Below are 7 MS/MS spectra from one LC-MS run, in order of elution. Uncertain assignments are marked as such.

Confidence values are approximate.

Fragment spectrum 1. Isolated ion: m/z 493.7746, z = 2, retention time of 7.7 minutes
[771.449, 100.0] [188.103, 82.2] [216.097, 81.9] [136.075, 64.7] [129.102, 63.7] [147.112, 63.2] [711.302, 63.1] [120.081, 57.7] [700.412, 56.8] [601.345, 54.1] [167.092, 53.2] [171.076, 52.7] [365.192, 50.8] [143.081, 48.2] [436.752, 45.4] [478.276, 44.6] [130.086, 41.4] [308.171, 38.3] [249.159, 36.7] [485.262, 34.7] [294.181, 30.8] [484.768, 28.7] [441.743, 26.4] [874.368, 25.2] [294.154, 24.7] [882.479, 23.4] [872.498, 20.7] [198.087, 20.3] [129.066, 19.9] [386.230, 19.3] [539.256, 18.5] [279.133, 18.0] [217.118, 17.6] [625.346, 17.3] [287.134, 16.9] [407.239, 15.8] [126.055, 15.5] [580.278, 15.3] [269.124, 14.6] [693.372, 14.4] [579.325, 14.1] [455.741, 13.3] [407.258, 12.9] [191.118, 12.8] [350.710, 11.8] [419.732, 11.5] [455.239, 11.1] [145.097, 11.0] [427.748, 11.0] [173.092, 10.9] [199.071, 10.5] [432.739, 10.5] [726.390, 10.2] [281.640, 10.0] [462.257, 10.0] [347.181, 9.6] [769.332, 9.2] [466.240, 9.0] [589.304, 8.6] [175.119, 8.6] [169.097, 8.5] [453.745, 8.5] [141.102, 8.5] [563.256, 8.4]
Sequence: NTAVH[Carbamidomethyl]LFK (strong, 90%)
Fragment annotation:
120.081,imm(F)
129.102,y1-H2O
130.086,y1-NH3
145.097,internal TA-CO
147.112,y1
173.092,internal TA
188.103,a2
198.087,b2-H2O
199.071,b2-NH3
216.097,b2
269.124,b3-H2O
281.640,b5-H2O(2+)
287.134,b3
294.154,internal VH[Carbamidomethyl]
294.181,y2
308.171,internal H[Carbamidomethyl]L
350.710,y5(2+)
365.192,internal AVH[Carbamidomethyl]
386.230,y6(2+)
407.239,internal VH[Carbamidomethyl]L
427.748,y7-H2O(2+)
436.752,y7(2+)
455.239,internal H[Carbamidomethyl]LF
466.240,internal TAVH[Carbamidomethyl]
478.276,internal AVH[Carbamidomethyl]L
484.768,p-H2O(2+)
485.262,p-NH3(2+)
563.256,b5-NH3
580.278,b5
601.345,y4
693.372,b6
700.412,y5
771.449,y6
872.498,y7

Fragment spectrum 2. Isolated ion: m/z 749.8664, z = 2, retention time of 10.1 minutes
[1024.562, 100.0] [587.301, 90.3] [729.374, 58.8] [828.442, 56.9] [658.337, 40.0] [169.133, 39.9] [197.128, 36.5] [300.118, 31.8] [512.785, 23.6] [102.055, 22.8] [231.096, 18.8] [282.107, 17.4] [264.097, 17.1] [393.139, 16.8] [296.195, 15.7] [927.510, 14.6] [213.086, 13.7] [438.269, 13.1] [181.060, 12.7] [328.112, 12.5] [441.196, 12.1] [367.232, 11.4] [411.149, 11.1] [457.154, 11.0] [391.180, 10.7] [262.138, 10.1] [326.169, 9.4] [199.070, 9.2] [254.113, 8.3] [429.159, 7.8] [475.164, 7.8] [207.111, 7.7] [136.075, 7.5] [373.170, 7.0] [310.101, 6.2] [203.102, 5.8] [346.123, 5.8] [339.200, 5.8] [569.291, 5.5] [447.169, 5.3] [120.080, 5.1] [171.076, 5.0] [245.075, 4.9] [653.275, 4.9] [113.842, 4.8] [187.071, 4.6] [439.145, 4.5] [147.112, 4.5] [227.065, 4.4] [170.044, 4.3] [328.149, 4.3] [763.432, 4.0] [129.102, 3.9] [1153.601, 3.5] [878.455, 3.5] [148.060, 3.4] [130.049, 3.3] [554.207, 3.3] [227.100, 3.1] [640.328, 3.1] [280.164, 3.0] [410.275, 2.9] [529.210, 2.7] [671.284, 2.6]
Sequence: ES[Formyl]TEPVVAAPVEDK (weak, 45%); alternatively [Formyl]-ESTEPVVAAPVEDK (weak, 40%)
Fragment annotation (top candidate):
102.055,a1
129.102,y1-H2O
147.112,y1
169.133,internal PV-CO
197.128,internal PV
203.102,internal TE-CO
213.086,internal TE-H2O
227.065,b2-H2O
227.100,internal EP
231.096,internal TE
245.075,b2
262.138,y2
296.195,internal PVV
326.169,internal EPV
328.112,b3-H2O
328.149,internal TEP
339.200,internal VAAP
346.123,b3
367.232,internal PVVA
373.170,y3-H2O
391.180,y3
438.269,internal PVVAA
441.196,internal PVED
447.169,a4
457.154,b4-H2O
475.164,b4
512.785,y10(2+)
554.207,b5-H2O
569.291,y5-H2O
587.301,y5
640.328,y6-H2O
653.275,b6-H2O
658.337,y6
671.284,b6
729.374,y7
828.442,y8
927.510,y9
1024.562,y10
1153.601,y11

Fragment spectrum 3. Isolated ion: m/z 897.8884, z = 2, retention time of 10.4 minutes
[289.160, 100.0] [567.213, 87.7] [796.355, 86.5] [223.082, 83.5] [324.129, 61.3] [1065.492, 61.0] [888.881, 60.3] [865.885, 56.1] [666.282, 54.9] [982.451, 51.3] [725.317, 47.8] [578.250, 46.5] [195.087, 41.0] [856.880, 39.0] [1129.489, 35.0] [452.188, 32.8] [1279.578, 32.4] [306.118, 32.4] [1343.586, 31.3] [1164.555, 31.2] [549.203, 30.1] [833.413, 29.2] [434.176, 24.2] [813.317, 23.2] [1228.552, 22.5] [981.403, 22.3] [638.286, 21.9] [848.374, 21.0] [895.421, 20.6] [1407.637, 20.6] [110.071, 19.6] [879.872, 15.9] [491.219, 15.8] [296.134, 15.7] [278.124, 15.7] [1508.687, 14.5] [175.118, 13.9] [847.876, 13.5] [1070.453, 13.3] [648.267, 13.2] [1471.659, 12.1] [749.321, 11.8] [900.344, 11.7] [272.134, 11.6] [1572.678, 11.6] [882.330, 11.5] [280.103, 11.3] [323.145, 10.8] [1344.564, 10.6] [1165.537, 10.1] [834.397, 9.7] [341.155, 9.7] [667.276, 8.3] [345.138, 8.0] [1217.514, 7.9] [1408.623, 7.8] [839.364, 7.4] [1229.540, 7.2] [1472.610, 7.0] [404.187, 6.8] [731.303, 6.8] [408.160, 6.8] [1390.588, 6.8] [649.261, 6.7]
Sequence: [Formyl]-GHTQDVM[Oxidation]SVAFSSDNR (strong, 90%)
Fragment annotation:
110.071,imm(H)
175.118,y1
195.087,a2
223.082,b2
272.134,y2-NH3
289.160,y2
296.134,a3
306.118,b3-H2O
324.129,b3
345.138,internal TQD
404.187,y3
434.176,b4-H2O
452.188,b4
491.219,y4
549.203,b5-H2O
567.213,b5
578.250,y5
638.286,a6
648.267,b6-H2O
649.261,b6-NH3
666.282,b6
725.317,y6
749.321,b7-CH4SO
796.355,y7
813.317,b7
865.885,p-CH4SO(2+)
882.330,b8-H2O
888.881,p-H2O(2+)
895.421,y8
900.344,b8
981.403,b9-H2O
982.451,y9
1065.492,y10-CH4SO
1070.453,b10
1129.489,y10
1164.555,y11-CH4SO
1217.514,b11
1228.552,y11
1279.578,y12-CH4SO
1343.586,y12
1407.637,y13-CH4SO
1508.687,y14-CH4SO
1572.678,y14

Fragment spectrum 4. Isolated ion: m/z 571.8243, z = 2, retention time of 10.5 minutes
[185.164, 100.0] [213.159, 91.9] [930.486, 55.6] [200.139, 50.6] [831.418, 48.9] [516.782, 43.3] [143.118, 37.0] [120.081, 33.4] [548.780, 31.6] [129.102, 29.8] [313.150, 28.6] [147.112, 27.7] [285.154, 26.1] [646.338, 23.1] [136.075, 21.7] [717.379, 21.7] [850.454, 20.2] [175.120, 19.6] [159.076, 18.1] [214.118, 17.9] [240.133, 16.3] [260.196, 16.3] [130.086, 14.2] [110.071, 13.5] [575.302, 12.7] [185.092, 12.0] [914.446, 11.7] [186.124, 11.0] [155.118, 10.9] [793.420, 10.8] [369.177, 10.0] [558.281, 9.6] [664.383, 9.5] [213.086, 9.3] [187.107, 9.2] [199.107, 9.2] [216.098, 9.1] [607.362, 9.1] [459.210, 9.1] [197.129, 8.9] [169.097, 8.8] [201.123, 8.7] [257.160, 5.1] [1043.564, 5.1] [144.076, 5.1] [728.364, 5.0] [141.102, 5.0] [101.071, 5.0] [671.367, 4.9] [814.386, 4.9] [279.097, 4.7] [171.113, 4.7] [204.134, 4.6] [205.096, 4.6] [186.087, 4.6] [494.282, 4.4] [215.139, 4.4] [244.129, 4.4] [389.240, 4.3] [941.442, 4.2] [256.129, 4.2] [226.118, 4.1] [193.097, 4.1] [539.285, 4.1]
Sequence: VLVNAAE[Carbamidomethyl]ELK (moderate, 70%); alternatively VLVNAAEE[Carbamidomethyl]LK (very weak, 5%)
Fragment annotation (top candidate):
129.102,y1-H2O
130.086,y1-NH3
147.112,y1
185.164,a2
186.087,internal NA
186.124,internal VN-CO
213.159,b2
214.118,internal VN
260.196,y2
285.154,internal VNA
389.240,y3
558.281,y4-NH3
575.302,y4
646.338,y5
717.379,y6
814.386,y7-NH3
831.418,y7
930.486,y8
1043.564,y9

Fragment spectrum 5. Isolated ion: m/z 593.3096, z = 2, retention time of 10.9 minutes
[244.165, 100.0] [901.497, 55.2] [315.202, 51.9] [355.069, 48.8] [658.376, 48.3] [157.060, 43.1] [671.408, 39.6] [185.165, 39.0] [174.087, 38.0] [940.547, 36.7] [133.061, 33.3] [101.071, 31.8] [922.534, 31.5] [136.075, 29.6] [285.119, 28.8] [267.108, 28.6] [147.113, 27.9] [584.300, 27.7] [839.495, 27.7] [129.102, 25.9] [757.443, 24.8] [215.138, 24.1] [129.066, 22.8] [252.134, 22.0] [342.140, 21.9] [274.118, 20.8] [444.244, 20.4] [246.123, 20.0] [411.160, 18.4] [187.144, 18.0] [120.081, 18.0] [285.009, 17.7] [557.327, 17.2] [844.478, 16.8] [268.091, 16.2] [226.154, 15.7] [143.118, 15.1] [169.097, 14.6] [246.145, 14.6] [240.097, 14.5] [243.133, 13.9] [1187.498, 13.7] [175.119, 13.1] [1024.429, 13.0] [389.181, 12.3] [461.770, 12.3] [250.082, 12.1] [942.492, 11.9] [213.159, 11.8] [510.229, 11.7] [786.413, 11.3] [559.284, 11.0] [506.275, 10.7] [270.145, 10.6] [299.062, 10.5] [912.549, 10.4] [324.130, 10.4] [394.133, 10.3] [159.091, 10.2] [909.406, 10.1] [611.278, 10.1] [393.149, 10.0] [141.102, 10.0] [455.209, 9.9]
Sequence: [Formyl]-QQGSVTLEAPK (strong, 90%)
Fragment annotation:
101.071,imm(Q)
129.066,a1
129.102,y1-H2O
141.102,internal AP-CO
147.113,y1
157.060,b1
169.097,internal AP
187.144,internal TL-CO
215.138,internal TL
226.154,y2-H2O
243.133,internal LE
244.165,y2
267.108,b2-H2O
268.091,b2-NH3
285.119,b2
315.202,y3
324.130,b3-H2O
342.140,b3
411.160,b4-H2O
444.244,y4
506.275,y10-H2O(2+)
510.229,b5-H2O
557.327,y5
584.300,p-H2O(2+)
611.278,b6-H2O
658.376,y6
757.443,y7
844.478,y8
901.497,y9

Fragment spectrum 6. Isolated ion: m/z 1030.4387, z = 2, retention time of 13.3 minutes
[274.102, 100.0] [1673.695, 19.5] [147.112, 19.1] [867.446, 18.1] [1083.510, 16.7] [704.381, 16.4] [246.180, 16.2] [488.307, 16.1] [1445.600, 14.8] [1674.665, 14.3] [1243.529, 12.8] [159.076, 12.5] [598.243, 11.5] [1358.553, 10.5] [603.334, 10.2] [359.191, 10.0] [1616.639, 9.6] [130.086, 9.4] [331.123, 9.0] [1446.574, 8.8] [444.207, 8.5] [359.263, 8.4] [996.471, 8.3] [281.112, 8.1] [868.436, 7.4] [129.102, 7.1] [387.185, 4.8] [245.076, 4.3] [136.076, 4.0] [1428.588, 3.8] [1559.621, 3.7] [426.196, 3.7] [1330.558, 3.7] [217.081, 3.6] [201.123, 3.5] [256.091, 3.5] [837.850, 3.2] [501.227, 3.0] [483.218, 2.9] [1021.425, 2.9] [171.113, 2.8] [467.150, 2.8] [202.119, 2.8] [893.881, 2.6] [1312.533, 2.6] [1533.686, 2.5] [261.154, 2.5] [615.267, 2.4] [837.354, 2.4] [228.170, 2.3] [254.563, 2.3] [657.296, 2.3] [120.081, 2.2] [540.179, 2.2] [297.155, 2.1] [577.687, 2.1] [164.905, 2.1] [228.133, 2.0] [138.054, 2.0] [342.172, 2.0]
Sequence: TGDLGGNSS[Formyl]C[Carbamidomethyl]SEYTDELVK (weak, 60%); alternatively TGDLGGNS[Formyl]SC[Carbamidomethyl]SEYTDELVK (very weak, 25%)
Fragment annotation (top candidate):
129.102,y1-H2O
130.086,y1-NH3
136.076,imm(Y)
147.112,y1
159.076,b2
171.113,internal LG
217.081,internal SE
228.133,internal LGG
228.170,y2-H2O
245.076,internal DE
246.180,y2
256.091,b3-H2O
274.102,b3
359.191,a4
359.263,y3
387.185,b4
426.196,b5-H2O
444.207,b5
483.218,b6-H2O
488.307,y4
501.227,b6
598.243,b7-NH3
603.334,y5
615.267,b7
704.381,y6
837.354,y15(2+)
837.850,y15(2+)+i
867.446,y7
893.881,y16(2+)
996.471,y8
1021.425,p-H2O(2+)
1083.510,y9
1243.529,y10
1358.553,y11
1428.588,y12-NH3
1445.600,y12
1673.695,y15

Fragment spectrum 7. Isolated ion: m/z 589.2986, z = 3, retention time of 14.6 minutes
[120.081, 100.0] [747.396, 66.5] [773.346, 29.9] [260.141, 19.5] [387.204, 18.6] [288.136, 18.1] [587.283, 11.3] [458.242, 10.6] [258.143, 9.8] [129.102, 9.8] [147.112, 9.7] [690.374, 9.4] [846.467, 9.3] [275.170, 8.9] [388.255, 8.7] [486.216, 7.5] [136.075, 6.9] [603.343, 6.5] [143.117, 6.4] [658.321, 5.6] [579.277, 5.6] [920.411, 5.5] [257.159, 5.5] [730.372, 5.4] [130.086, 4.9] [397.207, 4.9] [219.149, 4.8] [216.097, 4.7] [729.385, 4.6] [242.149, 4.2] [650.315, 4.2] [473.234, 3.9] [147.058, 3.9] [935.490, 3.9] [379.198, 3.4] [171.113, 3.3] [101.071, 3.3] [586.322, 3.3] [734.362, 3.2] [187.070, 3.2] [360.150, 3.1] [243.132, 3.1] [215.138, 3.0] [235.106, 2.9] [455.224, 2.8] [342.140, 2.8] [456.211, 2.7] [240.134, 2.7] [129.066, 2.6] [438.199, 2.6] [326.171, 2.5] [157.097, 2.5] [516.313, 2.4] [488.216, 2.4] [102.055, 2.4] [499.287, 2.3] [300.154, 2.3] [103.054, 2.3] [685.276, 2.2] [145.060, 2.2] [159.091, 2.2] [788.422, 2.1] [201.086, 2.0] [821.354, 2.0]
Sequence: [Carbamyl]-MIVAEADFVGSSQLQK (strong, 85%)
Fragment annotation:
101.071,imm(Q)
102.055,imm(E)
120.081,imm(F)
129.102,y1-H2O
130.086,y1-NH3
143.117,internal VA-CO
145.060,internal GS
147.058,a1
147.112,y1
157.097,internal VG
171.113,internal VA
187.070,internal AD
201.086,internal AE
216.097,internal SQ
242.149,internal QL
257.159,y2-H2O
258.143,y2-NH3
260.141,a2
275.170,y2
288.136,b2
300.154,internal VAE
360.150,internal GSSQ
387.204,b3
388.255,y3
458.242,b4
499.287,y4-NH3
516.313,y4
586.322,y5-NH3
587.283,b5
603.343,y5
658.321,b6
690.374,y6
729.385,y7-H2O
730.372,y7-NH3
747.396,y7
773.346,b7
846.467,y8
920.411,b8

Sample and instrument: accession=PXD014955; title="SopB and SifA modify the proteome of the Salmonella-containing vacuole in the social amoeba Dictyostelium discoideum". The study covers Dictyostelium discoideum and Salmonella enterica subsp. enterica serovar Typhimurium str. 14028S. Sample details: fraction: gel slice 7. Protease: trypsin. Fragmentation: HCD; instrument: Q Exactive.